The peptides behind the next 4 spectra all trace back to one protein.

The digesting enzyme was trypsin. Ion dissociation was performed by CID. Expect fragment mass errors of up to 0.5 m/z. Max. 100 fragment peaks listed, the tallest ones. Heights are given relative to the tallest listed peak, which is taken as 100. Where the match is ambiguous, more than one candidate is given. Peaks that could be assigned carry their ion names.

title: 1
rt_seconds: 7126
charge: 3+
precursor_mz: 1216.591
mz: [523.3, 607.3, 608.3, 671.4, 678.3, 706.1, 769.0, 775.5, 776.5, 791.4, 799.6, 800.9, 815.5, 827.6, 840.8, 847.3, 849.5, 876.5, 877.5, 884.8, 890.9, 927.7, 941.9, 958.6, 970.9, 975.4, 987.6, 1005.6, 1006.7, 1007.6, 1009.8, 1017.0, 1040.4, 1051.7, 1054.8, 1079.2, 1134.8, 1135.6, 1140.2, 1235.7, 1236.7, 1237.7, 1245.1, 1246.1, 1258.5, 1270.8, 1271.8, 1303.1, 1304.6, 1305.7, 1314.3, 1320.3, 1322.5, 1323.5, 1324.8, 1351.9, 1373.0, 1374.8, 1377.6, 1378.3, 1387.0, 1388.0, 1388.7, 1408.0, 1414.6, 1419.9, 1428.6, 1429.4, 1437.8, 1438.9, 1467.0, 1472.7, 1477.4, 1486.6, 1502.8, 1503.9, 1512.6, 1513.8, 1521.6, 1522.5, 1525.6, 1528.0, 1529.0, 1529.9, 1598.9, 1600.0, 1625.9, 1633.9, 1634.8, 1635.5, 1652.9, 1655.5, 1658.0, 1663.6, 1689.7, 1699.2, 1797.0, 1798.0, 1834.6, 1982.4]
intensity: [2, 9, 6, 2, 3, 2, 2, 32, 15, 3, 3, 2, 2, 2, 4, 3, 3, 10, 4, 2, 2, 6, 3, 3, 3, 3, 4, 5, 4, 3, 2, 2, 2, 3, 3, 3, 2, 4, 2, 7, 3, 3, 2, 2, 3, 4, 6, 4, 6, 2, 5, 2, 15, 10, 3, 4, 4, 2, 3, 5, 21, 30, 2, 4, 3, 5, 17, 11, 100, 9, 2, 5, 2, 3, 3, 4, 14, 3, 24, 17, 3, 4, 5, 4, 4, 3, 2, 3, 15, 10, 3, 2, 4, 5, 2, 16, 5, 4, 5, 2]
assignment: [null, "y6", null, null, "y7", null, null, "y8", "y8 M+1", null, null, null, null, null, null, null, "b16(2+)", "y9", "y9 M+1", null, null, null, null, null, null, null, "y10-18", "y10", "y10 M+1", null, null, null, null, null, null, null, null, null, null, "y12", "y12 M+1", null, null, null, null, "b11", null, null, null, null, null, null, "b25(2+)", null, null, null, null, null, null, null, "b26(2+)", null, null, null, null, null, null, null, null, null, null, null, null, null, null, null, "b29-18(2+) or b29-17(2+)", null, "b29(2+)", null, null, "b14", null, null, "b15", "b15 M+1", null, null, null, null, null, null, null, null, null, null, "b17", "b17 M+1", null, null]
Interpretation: LINIDEKDETVTGVAVVAEDETATEETPAPEGAPH
Match confidence: 0.99
Other contenders: none in contention

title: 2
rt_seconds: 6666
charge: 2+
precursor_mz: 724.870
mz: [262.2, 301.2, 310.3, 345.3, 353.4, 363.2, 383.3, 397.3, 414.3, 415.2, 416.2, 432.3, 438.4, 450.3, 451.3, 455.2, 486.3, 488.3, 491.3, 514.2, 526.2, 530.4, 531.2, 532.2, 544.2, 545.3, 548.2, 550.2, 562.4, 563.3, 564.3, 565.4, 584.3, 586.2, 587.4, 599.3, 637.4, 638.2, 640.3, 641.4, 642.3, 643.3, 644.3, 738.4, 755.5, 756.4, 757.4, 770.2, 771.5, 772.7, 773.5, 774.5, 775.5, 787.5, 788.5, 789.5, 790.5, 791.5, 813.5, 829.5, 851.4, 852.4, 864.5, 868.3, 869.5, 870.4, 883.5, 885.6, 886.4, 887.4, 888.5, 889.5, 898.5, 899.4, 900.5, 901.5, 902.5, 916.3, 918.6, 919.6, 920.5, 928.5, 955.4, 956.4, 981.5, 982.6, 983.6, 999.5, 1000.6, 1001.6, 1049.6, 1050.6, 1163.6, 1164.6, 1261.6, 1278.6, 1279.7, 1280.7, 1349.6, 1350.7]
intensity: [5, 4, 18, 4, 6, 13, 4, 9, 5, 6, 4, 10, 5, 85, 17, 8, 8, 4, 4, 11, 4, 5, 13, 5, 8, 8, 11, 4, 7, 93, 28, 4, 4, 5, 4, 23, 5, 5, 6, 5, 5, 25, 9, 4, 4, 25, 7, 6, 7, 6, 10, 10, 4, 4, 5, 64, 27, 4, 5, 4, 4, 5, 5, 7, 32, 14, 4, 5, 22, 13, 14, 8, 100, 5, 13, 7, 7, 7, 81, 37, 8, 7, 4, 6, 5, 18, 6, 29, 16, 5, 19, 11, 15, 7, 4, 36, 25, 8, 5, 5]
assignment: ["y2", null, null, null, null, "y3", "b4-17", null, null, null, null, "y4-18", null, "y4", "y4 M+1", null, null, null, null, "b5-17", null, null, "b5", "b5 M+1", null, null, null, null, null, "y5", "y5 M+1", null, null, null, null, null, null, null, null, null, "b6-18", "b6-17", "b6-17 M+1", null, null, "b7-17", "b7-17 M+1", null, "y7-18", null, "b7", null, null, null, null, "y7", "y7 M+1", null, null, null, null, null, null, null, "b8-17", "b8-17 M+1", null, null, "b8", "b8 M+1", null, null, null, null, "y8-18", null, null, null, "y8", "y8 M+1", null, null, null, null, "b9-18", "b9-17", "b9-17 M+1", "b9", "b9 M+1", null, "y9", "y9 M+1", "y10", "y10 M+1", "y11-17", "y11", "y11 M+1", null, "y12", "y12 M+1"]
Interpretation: VADNMELILSTDK
Match confidence: 0.99
Other contenders: none in contention

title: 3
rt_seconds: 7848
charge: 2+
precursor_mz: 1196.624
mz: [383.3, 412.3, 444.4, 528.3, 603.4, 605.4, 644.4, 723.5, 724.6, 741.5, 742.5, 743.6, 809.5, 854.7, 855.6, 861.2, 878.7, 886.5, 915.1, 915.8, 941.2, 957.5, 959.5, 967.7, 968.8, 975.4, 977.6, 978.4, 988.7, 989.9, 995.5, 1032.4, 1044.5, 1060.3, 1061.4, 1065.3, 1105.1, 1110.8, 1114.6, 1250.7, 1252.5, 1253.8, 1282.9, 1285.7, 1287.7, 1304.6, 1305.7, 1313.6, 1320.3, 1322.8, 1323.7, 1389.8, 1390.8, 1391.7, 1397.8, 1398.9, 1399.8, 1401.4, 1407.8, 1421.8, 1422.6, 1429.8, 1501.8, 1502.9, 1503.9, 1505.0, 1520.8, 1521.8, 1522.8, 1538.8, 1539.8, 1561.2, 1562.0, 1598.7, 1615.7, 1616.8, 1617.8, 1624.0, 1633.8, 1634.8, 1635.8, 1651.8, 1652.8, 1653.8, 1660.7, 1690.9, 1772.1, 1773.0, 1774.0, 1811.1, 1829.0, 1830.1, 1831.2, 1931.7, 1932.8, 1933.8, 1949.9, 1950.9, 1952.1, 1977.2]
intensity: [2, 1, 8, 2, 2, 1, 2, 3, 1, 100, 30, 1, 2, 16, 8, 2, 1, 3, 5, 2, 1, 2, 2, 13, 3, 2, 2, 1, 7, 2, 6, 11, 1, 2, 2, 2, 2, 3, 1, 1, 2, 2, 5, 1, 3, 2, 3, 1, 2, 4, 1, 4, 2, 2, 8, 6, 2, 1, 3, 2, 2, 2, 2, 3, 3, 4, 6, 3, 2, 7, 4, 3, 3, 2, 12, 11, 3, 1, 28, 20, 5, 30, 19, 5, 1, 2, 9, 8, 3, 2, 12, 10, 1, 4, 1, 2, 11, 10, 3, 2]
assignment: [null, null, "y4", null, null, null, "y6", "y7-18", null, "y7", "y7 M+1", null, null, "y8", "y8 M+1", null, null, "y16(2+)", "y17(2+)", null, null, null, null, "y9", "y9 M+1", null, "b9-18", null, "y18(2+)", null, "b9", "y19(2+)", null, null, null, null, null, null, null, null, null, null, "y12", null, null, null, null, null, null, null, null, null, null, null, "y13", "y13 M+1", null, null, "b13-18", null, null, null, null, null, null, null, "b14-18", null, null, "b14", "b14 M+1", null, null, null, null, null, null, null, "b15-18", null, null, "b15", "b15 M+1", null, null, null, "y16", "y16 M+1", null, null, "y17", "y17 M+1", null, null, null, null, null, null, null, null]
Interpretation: ETVSFGPNYDDSLLIPTVLPSK
Match confidence: 0.99
Other contenders: none in contention

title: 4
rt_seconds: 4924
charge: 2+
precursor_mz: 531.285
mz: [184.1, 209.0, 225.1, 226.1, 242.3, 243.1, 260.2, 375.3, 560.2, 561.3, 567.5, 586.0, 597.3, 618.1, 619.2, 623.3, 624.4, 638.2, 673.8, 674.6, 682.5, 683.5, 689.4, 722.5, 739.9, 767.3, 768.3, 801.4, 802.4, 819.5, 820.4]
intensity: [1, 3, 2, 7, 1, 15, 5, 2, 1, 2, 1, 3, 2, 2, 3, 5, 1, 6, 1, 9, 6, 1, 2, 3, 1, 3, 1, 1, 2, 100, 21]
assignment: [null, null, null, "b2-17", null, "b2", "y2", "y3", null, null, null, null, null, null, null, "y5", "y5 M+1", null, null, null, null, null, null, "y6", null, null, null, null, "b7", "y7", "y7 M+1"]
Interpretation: NQPVTFDLK
Match confidence: 0.99
Other contenders: none in contention

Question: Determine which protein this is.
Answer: DNA gyrase subunit A (gyrA, Q6MRR7, Bdellovibrio bacteriovorus).

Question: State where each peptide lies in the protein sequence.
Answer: ETVSFGPNYDDSLLIPTVLPSK (143-164), NQPVTFDLK (341-349), VADNMELILSTDK (758-770), LINIDEKDETVTGVAVVAEDETATEETPAPEGAPH (793-827).

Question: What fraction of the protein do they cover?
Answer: Together they cover 79 out of 827 residues (10%).